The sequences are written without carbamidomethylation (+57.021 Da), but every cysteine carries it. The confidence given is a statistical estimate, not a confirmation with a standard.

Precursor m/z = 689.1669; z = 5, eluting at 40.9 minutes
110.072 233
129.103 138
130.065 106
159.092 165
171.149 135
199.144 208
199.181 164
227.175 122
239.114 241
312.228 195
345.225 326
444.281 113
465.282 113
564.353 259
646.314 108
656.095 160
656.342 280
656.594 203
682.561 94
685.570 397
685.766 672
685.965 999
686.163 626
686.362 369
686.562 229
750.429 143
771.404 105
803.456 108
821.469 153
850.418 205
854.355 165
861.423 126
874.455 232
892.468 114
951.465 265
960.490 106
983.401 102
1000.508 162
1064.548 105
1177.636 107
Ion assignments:
y3	345.23
y6	646.31
y9	1000.51
y16^2	892.47
y23^3	874.46
b2	239.11
b4	465.28
b5	564.35
b6	750.43
b7	821.47
b7-H2O	803.46
b13-H2O^2	771.40
prec-H2O^5	685.57
prec-NH3^5	685.77
immonium H	110.07
immonium W	159.09
prec-NH3^5 13C	685.97
prec-NH3^5 13C2	686.16
prec-NH3^5 13C3	686.36
Candidates, best first:
1) HTLLVWAPNHYQVVKDGLNQKPEKGEN(deam)GIR (confidence 90%)
Molecular formula: C154H241N45O45
Cleavages seen: 9 of 29
Observed mass: 3440.798 Da
Residues whose order the peaks leave open: H1-T2, P8-V14, K15-K21, P22-K24, G25-N27, G28-R30

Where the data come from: The sample was sourced from Homo sapiens. Cleaved with trypsin. MS2 fragmentation method: HCD.